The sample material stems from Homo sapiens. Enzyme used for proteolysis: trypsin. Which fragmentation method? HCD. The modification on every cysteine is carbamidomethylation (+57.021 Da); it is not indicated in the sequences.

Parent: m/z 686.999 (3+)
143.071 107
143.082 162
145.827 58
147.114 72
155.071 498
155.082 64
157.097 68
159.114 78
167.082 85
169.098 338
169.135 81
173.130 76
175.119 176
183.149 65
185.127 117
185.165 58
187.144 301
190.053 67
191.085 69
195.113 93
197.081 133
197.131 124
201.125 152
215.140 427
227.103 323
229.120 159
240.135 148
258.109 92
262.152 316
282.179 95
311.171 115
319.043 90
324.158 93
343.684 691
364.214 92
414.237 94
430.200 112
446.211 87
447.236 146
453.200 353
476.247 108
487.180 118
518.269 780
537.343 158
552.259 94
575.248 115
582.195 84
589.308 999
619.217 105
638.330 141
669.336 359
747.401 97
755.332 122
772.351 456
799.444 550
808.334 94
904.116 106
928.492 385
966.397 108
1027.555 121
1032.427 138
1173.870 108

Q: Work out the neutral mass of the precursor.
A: Neutral mass: 2057.975 Da; formula: (m/z − 1.00728) × 3.

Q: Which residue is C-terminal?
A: Arginine, written R.

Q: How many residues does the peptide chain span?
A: 19 residues in total.

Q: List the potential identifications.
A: ITAQENDMEVELPAAANSR
Confidence in the match: 99%
Lower-ranked matches: none

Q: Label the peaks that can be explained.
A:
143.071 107 none
143.082 162 int(AA)
145.827 58 none
147.114 72 none
155.071 498 none
155.082 64 none
157.097 68 none
159.114 78 none
167.082 85 none
169.098 338 int(PA)
169.135 81 none
173.130 76 none
175.119 176 y1
183.149 65 none
185.127 117 none
185.165 58 none
187.144 301 a2
190.053 67 none
191.085 69 none
195.113 93 none
197.081 133 none
197.131 124 b2-H2O
201.125 152 int(EV-CO)
215.140 427 b2
227.103 323 none
229.120 159 int(EV)
240.135 148 int(PAA)
258.109 92 int(QE)
262.152 316 y2
282.179 95 none
311.171 115 int(PAAA)
319.043 90 none
324.158 93 none
343.684 691 y7++
364.214 92 none
414.237 94 b4
430.200 112 none
446.211 87 none
447.236 146 y4
453.200 353 none
476.247 108 none
487.180 118 int(QEND)
518.269 780 y5
537.343 158 none
552.259 94 none
575.248 115 none
582.195 84 none
589.308 999 y6
619.217 105 none
638.330 141 none
669.336 359 y7-NH3
747.401 97 none
755.332 122 none
772.351 456 b7
799.444 550 y8
808.334 94 none
904.116 106 none
928.492 385 y9
966.397 108 none
1027.555 121 y10
1032.427 138 b9
1173.870 108 none

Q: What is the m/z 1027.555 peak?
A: The m/z 1027.555 peak is y10, meaning the last 10 residues (VELPAAANSR), charge 1+.

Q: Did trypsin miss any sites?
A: Count: 0.

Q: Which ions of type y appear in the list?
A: y1, y2, y4, y5, y6, y7, y8, y9 and y10.